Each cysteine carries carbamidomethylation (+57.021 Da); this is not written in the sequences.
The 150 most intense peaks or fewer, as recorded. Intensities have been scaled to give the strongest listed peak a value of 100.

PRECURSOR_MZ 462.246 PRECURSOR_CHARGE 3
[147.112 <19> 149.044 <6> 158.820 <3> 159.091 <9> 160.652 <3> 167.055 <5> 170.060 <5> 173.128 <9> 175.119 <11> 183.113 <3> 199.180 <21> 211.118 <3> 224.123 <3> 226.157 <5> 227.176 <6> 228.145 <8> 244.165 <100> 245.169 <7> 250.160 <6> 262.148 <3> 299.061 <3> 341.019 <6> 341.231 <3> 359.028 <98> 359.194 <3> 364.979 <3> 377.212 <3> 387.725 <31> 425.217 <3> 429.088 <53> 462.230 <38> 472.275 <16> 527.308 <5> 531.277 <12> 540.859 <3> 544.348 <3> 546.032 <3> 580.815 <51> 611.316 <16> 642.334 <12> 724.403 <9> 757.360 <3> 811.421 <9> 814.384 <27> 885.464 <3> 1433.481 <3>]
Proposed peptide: ARLWDDGVIDPK
P(correct): 0.99
Elemental formula: C62H97N17O19; Calculated monoisotopic mass: 1383.7147 Da; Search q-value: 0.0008; Precursor neutral mass: 1383.716 Da; Termini: one end was not made by the enzyme; Order not fixed by the main ion series: A1-R2
Interpreted peaks:
147.11,y1
244.17,y2
359.19,y3
472.28,y4
228.15,b2
341.23,b3
527.31,b4
642.33,b5
757.36,b6
814.38,b7
226.16,y2-H2O
211.12,b2-NH3
159.09,W immonium
245.17,y2 iso1

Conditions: This one is from Caenorhabditis elegans. Sample conditions: material: whole worm lysate, RNA bait pulldown; time: gravid adult; medium: NGM plates with E. coli HB101. For digestion, trypsin was used. The measurements were made on Q Exactive. Fragment m/z values are singly charged equivalents where a charge could be assigned, and as recorded otherwise.